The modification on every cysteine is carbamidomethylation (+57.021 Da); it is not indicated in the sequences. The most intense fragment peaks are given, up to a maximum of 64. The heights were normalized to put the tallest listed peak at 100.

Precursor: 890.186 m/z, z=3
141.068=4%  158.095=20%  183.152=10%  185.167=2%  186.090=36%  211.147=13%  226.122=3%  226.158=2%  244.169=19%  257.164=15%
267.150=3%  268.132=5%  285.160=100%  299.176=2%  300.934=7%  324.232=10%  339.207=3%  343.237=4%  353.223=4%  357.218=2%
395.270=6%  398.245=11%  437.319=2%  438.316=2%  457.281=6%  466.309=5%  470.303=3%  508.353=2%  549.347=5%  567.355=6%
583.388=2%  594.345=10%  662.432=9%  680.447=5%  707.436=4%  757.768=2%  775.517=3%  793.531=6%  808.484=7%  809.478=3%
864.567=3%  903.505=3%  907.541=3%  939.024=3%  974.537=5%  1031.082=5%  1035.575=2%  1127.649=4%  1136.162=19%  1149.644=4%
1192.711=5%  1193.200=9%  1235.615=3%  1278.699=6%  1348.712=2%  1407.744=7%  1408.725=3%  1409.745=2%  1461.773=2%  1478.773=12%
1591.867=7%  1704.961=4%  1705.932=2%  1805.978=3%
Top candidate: NAVLPIIAATLLAEENQVTLHNVPK
Est. probability: 0.99
Alternative assignments: none in contention
Molecular formula: C120H202N32O36
Calculated mass: 2667.4960 Da
Protein: UDP-N-acetylglucosamine 1-carboxyvinyltransferase (murA, A0A1D2JY01)
Neutral mass: 2667.536 Da
Ions assigned:
b3: 285.160
b2: 186.090
a2: 158.095
y21^2: 1136.162
y2: 244.169
a3: 257.164
int. LP: 211.147
y13: 1478.773
b4: 398.245
int. LPI: 324.232
y5: 594.345
int. LP-CO: 183.152
y12: 1407.744
y14: 1591.867
y7: 808.484
int. PIIA: 395.270
y11: 1278.699
int. PIIAAT: 567.355
y4: 457.281
y22^2: 1192.711
y19^2: 1031.082
y18^2: 974.537
b3-NH3: 268.132
int. PIIAA: 466.309
y21-NH3^2: 1127.649
y10: 1149.644
y6: 707.436
y15: 1704.961
y3: 343.237
y17^2: 939.024
b3-H2O: 267.150
y8: 907.541
y16: 1805.978
y16^2: 903.505
y2-H2O: 226.158
int. IAAT: 357.218
int. LPII: 437.319
y13-NH3: 1461.773

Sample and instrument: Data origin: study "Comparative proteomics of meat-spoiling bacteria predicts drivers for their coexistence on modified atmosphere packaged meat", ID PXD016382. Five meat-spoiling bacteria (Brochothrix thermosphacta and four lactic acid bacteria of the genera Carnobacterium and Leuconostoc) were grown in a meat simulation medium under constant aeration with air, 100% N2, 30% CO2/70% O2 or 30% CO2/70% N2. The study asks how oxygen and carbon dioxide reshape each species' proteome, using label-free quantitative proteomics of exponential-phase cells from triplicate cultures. Sample details: material: bacterial cells; medium: meat simulation medium; time: exponential growth phase. Digestion of the proteins employed trypsin. The peptide ions were fragmented by HCD; the mass spectrometer was Q Exactive HF-X.